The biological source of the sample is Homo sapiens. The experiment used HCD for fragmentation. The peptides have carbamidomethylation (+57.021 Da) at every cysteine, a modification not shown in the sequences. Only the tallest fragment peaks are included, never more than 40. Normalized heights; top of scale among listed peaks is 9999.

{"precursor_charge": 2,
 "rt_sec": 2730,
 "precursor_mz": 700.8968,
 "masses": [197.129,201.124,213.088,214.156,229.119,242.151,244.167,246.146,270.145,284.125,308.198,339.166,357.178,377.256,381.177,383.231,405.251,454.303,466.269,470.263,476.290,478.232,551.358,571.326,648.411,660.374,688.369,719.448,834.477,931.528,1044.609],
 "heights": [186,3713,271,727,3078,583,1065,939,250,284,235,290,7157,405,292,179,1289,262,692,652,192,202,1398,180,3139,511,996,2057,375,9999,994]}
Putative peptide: N(deam)IQIPDAPPPIPK
Posterior probability: 0.98
Mass error: +5.7 ppm
Bonds covered: 9 of 12
Protein's organism: Homo sapiens
Peak annotations: {"931.528": "y9", "357.178": "b3", "201.124": "a2", "648.411": "y6", "229.119": "b2", "719.448": "y7", "551.358": "y5", "405.251": "internal-PPPI", "244.167": "y2", "1044.609": "y10", "214.156": "internal-IQ-CO", "466.269": "y9++", "470.263": "b4", "242.151": "internal-IQ", "834.477": "y8", "381.177": "internal-PDAP", "339.166": "b3-H2O", "284.125": "internal-PDA", "213.088": "internal-PD", "454.303": "y4", "308.198": "internal-PPI", "478.232": "internal-PDAPP"}